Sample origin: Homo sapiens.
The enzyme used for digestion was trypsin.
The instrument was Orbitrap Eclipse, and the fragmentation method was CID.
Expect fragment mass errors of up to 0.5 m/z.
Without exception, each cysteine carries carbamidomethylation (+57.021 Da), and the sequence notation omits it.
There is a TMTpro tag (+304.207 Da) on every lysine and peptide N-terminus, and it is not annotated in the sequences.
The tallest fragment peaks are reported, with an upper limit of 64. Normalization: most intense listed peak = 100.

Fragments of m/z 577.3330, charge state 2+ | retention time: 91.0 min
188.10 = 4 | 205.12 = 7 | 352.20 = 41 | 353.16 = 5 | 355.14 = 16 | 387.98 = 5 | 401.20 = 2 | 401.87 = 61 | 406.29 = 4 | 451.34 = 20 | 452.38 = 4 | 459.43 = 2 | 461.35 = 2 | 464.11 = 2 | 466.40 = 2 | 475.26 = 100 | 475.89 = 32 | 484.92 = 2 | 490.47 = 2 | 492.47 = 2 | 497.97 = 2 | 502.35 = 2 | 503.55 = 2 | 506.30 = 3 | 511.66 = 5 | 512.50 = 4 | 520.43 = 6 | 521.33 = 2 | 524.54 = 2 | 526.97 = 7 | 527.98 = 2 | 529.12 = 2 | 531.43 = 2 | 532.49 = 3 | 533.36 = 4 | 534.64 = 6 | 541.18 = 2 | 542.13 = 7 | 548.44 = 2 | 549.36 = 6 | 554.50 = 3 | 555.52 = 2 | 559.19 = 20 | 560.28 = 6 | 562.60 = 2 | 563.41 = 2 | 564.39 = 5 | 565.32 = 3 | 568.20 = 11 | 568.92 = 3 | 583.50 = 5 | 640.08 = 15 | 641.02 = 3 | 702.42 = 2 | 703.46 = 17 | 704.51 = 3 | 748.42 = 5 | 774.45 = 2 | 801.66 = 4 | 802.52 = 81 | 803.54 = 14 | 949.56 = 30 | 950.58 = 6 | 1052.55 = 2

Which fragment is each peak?
ion	m/z
y1 +W	205.12
y2 +F	352.20
y3 +V	451.34
y6 +PTV	748.42
b1 +T	406.29
b4 +PTV	703.46
b5 +V	802.52
b6 +F	949.56
y1-NH3	188.10
a2	475.26
precursor-H2O²⁺	568.20
y2 isotope	353.16
y3 isotope	452.38
b4 isotope	704.51
b5 isotope	803.54
b6 isotope	950.58

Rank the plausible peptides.
TPTVVFW, fairly high, 95%

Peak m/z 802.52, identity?
m/z 802.52 is labelled b5, which refers to the first 5 residues (TPTVV), charge 1+.

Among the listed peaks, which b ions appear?
b1, b4, b5 and b6.